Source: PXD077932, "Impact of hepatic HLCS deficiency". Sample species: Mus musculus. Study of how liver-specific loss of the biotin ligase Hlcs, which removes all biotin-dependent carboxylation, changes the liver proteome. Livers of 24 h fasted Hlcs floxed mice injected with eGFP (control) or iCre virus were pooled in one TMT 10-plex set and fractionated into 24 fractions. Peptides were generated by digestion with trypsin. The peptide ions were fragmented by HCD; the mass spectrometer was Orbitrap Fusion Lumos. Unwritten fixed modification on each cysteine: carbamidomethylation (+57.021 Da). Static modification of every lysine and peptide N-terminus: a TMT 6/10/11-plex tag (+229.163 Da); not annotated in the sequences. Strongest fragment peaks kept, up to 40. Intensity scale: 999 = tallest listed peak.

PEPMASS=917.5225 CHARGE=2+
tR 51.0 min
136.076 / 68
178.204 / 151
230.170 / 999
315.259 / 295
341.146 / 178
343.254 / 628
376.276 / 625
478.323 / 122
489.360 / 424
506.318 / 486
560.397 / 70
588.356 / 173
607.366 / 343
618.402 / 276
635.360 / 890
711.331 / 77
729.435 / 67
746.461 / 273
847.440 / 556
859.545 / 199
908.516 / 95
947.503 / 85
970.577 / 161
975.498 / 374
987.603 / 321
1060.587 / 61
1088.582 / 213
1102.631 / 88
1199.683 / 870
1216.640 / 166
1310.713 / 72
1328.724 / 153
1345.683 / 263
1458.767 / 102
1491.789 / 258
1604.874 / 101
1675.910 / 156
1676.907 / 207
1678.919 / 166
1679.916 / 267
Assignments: 376.276: y1 +K | 489.360: y2 +L | 618.402: y3 +E | 746.461: y4 +Q | 859.545: y5 +L | 987.603: y6 +Q | 1102.631: y7 +D | 1199.683: y8 +P | 1328.724: y9 +E | 1491.789: y10 +Y | 343.254: b1 +L | 506.318: b2 +Y | 635.360: b3 +E | 847.440: b5 +PD | 975.498: b6 +Q | 1088.582: b7 +L | 1216.640: b8 +Q | 1345.683: b9 +E | 1458.767: b10 +L | 729.435: y4-NH3 | 970.577: y6-NH3 | 1310.713: y9-H2O | 315.259: a1 | 478.323: a2 | 607.366: a3 | 947.503: a6 | 1060.587: a7 | 908.516: p-H2O++ | 341.146: PDQ internal | 711.331: PDQLQE internal | 136.076: imm Y | 230.170: whole tag
Suggested sequence: LYEPDQLQELK
Assignment confidence: 0.99
Modified residues: only the fixed ones
Chemical formula: C78[13C]8H138N16[15N]2O25
Explained intensity: 88%
Backbone bonds with an ion: 10 of 10
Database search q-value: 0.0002
Residues the ladder does not order: none